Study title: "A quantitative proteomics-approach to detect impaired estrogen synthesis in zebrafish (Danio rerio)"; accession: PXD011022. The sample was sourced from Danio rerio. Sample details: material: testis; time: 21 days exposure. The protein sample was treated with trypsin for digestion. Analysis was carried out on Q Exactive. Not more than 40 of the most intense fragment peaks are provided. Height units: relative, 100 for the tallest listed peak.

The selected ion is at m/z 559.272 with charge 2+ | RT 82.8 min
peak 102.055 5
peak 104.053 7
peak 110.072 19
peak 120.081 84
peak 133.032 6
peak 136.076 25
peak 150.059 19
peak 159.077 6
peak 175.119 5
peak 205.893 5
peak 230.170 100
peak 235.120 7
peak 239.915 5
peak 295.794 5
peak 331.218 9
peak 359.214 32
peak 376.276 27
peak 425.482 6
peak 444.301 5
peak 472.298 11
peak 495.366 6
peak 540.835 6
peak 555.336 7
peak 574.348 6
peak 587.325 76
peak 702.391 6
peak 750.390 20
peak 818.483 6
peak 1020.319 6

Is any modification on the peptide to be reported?
Modified: yes (a TMT 6/10/11-plex tag on the N-terminus).

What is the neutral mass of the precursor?
Multiplying (m/z − 1.00728) by 2 gives a neutral mass of 1116.529 Da.

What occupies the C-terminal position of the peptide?
M (methionine).

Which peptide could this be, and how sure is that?
[TMT6plex]-ELDYFAM
Assignment confidence: 0.95

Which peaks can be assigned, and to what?
102.055 E immonium, 104.053 M immonium, 120.081 F immonium, 136.076 Y immonium, 150.059 y1, 230.170 tag ion, 331.218 a1, 359.214 b1, 444.301 a2, 472.298 b2, 587.325 b3, 750.390 b4

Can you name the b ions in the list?
b1, b2, b3 and b4.

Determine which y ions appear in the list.
y1.